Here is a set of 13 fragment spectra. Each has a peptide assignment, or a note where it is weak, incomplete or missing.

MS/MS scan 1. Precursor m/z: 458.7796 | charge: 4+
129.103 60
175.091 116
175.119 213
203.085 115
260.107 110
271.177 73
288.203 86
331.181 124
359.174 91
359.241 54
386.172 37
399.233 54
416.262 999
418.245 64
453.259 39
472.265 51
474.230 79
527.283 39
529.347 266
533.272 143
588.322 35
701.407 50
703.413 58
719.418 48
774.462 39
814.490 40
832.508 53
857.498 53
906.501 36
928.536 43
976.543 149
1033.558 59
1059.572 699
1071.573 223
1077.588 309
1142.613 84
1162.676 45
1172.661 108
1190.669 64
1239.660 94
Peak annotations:
175.119	y1
288.203	y2
359.241	y3
416.262	y4
529.347	y5
203.085	b2
260.107	b3
359.174	b4
472.265	b5
453.259	b9++
976.543	b10
1077.588	b11
1190.669	b12
271.177	y2-NH3
399.233	y4-NH3
1059.572	b11-H2O
1172.661	b12-H2O
175.091	a2
331.181	a4
1162.676	a12
ID: MAGVLKPHAATLLIGAIR
ID confidence: very strong, 99%
Calculated mass: 1831.0866 Da; Intensity explained: 74%; Protein: Pyruvate carboxylase (SMACR_05967, A0A8S8ZUM7); Position in protein: 715-732

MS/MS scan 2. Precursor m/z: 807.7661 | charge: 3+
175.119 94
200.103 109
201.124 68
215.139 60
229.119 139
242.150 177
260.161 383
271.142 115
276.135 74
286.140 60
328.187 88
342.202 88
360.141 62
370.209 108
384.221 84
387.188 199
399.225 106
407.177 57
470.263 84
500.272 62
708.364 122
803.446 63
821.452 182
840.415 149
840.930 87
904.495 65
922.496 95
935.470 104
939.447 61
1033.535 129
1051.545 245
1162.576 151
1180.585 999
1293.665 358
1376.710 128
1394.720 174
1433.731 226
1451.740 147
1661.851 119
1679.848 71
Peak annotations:
260.161	y2
242.150	b2
470.263	b4
708.364	b6
821.452	b7
922.496	b8
1051.545	b9
1180.585	b10
1293.665	b11
1394.720	b12
1451.740	b13
1679.848	b15
370.209	y3-H2O
803.446	b7-H2O
904.495	b8-H2O
1033.535	b9-H2O
1162.576	b10-H2O
1376.710	b12-H2O
1433.731	b13-H2O
1661.851	b15-H2O
200.103	AQ internal
201.124	VE-CO internal
215.139	TI internal
229.119	VE internal
271.142	AAQ internal
286.140	GID internal
328.187	DIV internal
342.202	IDI internal
360.141	TEE internal
387.188	TGID internal
399.225	GIDI internal
ID: IQVEHTITEEITGIDIVAAQIQ
ID confidence: very strong, 99%
Calculated mass: 2420.2799 Da; Intensity explained: 87%; Protein: Pyruvate carboxylase (SMACR_05967, A0A8S8ZUM7); Position in protein: 316-337

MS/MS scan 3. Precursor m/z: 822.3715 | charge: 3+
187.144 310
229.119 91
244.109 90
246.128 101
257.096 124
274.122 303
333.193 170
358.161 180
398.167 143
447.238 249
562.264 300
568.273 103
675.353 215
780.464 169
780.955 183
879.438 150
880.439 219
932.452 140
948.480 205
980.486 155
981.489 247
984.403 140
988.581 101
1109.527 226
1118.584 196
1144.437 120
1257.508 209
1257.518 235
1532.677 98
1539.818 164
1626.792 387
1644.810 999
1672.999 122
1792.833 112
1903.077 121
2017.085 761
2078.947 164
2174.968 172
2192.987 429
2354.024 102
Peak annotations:
333.193	y2
447.238	y3
562.264	y4
675.353	y5
879.438	y7
980.486	y8
1109.527	y9
274.122	b2
1257.518	b11
2174.968	y19-NH3
246.128	a2
ID: LC(cam)NSQAFIEGDVETGFIDNWK plus a sodium ion in place of a proton (+21.982 Da), site not determined
ID confidence: weak, 40%

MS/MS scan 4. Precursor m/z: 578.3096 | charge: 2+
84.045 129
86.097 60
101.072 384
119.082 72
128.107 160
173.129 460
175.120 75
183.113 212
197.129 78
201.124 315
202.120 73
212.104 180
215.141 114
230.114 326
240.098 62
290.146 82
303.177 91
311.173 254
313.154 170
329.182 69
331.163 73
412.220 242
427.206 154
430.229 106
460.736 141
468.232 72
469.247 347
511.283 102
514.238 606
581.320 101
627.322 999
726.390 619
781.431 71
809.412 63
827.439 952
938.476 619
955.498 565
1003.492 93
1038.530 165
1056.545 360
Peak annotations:
175.120	y1
290.146	y2
427.206	y3
514.238	y4
627.322	y5
726.390	y6
827.439	y7
955.498	y8
1056.545	y9
201.124	b2
329.182	b3
430.229	b4
938.476	y8-NH3
469.247	y8-H2O++
1038.530	y9-H2O
183.113	b2-H2O
311.173	b3-H2O
412.220	b4-H2O
511.283	b5-H2O
173.129	a2
202.120	TQ-CO internal
212.104	TQ-H2O internal
230.114	TQ internal
331.163	TQT internal
84.045	Imm-Q-NH3
86.097	Imm-L/I
101.072	Imm-Q
ID: VTQTVLSHS(fo)R
ID confidence: strong, 90%
Calculated mass: 1154.6044 Da; Intensity explained: 87%; Protein: Biotin carboxylase (SMACR_09567, A0A8S8ZG96); Position in protein: 959-968

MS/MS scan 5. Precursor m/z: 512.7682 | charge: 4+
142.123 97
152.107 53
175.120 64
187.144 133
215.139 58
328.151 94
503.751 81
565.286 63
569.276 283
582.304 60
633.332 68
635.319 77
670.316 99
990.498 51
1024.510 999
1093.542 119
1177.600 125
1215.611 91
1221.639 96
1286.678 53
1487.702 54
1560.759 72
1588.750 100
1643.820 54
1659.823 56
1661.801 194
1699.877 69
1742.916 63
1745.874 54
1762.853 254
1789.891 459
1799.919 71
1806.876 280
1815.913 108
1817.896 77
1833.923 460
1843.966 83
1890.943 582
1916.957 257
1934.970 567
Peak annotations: no assignments
ID: no confident match

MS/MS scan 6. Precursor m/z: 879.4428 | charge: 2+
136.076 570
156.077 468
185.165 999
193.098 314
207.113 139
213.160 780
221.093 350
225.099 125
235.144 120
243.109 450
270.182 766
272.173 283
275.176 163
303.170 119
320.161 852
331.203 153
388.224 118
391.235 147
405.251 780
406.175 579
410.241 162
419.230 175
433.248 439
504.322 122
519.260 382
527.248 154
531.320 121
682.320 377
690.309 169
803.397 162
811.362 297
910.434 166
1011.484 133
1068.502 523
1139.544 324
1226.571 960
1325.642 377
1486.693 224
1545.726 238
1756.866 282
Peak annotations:
156.077	y1
243.109	y2
406.175	y3
519.260	y4
682.320	y5
811.362	y6
910.434	y7
1011.484	y8
1068.502	y9
1139.544	y10
1226.571	y11
1325.642	y12
1545.726	y14
213.160	b2
270.182	b3
433.248	b4
225.099	y2-H2O
185.165	a2
405.251	a4
193.098	GY-CO internal
221.093	GY internal
320.161	VGY internal
419.230	VGYV internal
527.248	YLYS internal
136.076	Imm-Y
ID: LVGYVSAGTVEYLYSH
ID confidence: very strong, 99%
Calculated mass: 1756.8672 Da; Intensity explained: 82%; Protein: Biotin carboxylase (SMACR_09567, A0A8S8ZG96); Position in protein: 347-362

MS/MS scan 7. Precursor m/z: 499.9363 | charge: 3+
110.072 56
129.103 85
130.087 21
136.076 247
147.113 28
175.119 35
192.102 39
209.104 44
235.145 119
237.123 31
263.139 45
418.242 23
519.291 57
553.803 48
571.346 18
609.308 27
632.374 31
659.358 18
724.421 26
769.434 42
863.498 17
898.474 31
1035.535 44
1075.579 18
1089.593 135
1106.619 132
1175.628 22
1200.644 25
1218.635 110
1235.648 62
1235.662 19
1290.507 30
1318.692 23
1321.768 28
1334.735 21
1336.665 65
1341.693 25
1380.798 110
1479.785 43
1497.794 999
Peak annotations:
175.119	y1
724.421	y7
1106.619	y10
1235.662	y11
1334.735	y12
263.139	b2
863.498	y8-NH3
1089.593	y10-NH3
1218.635	y11-NH3
659.358	y12-NH3++
235.145	a2
1497.794	parent
136.076	Imm-Y
ID: YVEPERPAR(me)GGPR
ID confidence: very weak, 35%

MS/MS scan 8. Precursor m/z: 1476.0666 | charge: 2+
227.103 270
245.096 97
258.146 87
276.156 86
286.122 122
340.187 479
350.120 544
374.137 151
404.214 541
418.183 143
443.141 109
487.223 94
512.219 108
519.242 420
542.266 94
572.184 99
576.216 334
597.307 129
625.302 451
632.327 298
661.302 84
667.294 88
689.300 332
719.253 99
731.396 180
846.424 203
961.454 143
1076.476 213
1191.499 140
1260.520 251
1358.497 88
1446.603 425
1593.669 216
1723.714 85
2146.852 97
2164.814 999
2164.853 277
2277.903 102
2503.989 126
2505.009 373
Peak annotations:
276.156	y2
404.214	y4
519.242	y5
632.327	y6
731.396	y7
846.424	y8
961.454	y9
1076.476	y10
1191.499	y11
1358.497	y12
350.120	b3
576.216	b5
689.300	b6
258.146	y2-H2O
1260.520	y12-H3PO4
1446.603	y13-H3PO4
1593.669	y14-H3PO4
2164.853	y19-H3PO4
286.122	b3-CH4SO
512.219	b5-CH4SO
625.302	b6-CH4SO
661.302	a6
227.103	PE internal
245.096	M(ox)P internal
340.187	PEL internal
374.137	M(ox)PE internal
443.141	PDDD internal
487.223	M(ox)PEL internal
572.184	PDDDE internal
667.294	PELPDD internal
719.253	PDDDEF internal
ID: MAM(ox)PELPDDDEFWS(ph)DDDDVIDGAEK
ID confidence: moderate, 65%
Competing matches: M(ox)AMPELPDDDEFWS(ph)DDDDVIDGAEK (very weak, 30%)
These differ only in where the modification sits.
Protein: Uncharacterized protein (SMACR_05559, A0A8S8ZTV1); Position in protein: 208-232

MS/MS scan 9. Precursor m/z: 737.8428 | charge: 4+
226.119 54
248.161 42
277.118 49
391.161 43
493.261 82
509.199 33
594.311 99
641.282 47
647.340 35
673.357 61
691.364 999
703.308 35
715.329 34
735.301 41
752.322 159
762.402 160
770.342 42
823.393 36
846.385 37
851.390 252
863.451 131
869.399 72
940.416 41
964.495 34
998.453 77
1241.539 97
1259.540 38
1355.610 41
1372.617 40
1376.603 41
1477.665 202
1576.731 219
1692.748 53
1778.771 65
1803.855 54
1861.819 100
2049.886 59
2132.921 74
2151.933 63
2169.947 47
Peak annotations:
248.161	y2
493.261	y5
594.311	y6
691.364	y7
762.402	y8
863.451	y9
964.495	y10
1477.665	y15
1576.731	y16
1803.855	y18
770.342	b7
869.399	b8
1259.540	b11
673.357	y7-H2O
752.322	b7-H2O
851.390	b8-H2O
998.453	b9-H2O
1241.539	b11-H2O
1355.610	b12-NH3
1692.748	b15-NH3
846.385	b15-H2O++
1778.771	b16-H2O
940.416	b17-H2O++
2169.947	b20-NH3
226.119	PQ internal
277.118	FE internal
391.161	FEN internal
ID: EGDDKPQVFENIVSESTSTTAPTSSATK with a sodium ion in place of a proton (+21.982 Da) (unlocalised)
ID confidence: weak, 40%

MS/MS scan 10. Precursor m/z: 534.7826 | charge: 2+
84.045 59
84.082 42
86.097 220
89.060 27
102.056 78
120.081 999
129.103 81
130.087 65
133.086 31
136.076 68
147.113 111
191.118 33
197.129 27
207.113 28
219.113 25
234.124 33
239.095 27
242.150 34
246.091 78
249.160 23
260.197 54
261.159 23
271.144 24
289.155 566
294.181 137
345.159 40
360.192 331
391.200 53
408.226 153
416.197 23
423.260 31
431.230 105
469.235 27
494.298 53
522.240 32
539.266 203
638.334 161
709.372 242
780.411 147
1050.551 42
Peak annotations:
147.113	y1
294.181	y2
408.226	y3
539.266	y4
638.334	y5
709.372	y6
780.411	y7
289.155	b2
360.192	b3
431.230	b4
129.103	y1-H2O
130.087	y1-NH3
391.200	y3-NH3
522.240	y4-NH3
271.144	b2-H2O
261.159	a2
191.118	FA-CO internal
219.113	FA internal
242.150	AAV internal
246.091	MN internal
345.159	VMN internal
416.197	AVMN internal
84.082	Imm-K-NH3
86.097	Imm-L/I
120.081	Imm-F
ID: (fo)-IFAAVMNFK
ID confidence: strong, 85%
Calculated mass: 1067.5474 Da; Intensity explained: 87%; Protein: Elongation factor 2 (SMACR_00852, A0A8S9A7J5); Position in protein: 285-293

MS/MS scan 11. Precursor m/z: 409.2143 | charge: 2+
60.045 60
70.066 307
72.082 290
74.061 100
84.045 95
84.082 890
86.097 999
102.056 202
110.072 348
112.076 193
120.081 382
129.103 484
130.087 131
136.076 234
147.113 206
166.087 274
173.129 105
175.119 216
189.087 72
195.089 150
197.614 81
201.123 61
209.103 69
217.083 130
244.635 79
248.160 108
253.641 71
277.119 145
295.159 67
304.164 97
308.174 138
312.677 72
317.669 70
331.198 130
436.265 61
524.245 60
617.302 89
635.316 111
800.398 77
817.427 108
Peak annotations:
166.087	y1
436.265	b4
277.119	y2-H2O
253.641	b5-NH3++
635.316	b6-NH3
317.669	b6-H2O++
308.174	LGH internal
60.045	Imm-S
84.045	Imm-E-H2O
84.082	Imm-K-NH3
86.097	Imm-L/I
102.056	Imm-E
110.072	Imm-H
120.081	Imm-F
ID: KLGHSEF
ID confidence: weak, 40%

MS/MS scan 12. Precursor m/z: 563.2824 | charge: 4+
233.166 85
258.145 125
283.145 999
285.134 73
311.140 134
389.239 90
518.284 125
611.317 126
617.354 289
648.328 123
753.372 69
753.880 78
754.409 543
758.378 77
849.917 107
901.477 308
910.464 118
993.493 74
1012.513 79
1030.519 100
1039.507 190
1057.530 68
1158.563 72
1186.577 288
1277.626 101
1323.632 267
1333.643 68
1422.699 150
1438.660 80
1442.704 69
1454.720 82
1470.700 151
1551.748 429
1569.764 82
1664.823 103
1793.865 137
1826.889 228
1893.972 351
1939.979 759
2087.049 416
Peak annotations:
389.239	y3
518.284	y4
617.354	y5
754.409	y6
901.477	y7
1030.519	y8
1826.889	y15
1939.979	y16
2087.049	y17
311.140	b2
258.145	y2-H2O
1012.513	y8-H2O
283.145	a2
285.134	FH internal
ID: YFLS(fo)RPEIGEEFHVELEK
ID confidence: moderate, 75%
Competing matches: (fo)-YFLSRPEIGEEFHVELEK (very weak, 5%)
These differ only in where the modification sits.

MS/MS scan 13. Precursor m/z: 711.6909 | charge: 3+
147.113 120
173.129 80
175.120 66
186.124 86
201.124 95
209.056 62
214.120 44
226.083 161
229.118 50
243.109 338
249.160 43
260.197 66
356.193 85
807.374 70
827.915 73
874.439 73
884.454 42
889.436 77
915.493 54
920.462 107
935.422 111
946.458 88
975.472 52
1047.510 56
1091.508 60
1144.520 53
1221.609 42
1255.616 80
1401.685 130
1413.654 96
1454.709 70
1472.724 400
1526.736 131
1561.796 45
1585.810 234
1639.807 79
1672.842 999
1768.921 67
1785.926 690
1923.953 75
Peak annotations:
147.113	y1
260.197	y2
975.472	y8
889.436	y15++
243.109	b2
356.193	b3
226.083	b2-NH3
1526.736	b13-H2O
ID: NQISLAEM(cam)ITDRDEEALK
ID confidence: very weak, 15%
Competing matches: NQISLAE(cam)MITDRDEEALK (very weak, 15%)
These differ only in where the modification sits.

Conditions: The sample under study is from Sordaria macrospora. The proteins were cleaved with trypsin. MS used: Q Exactive HF. The peak lists were processed by MaxQuant, which moves fragments of known charge to their 1+ m/z.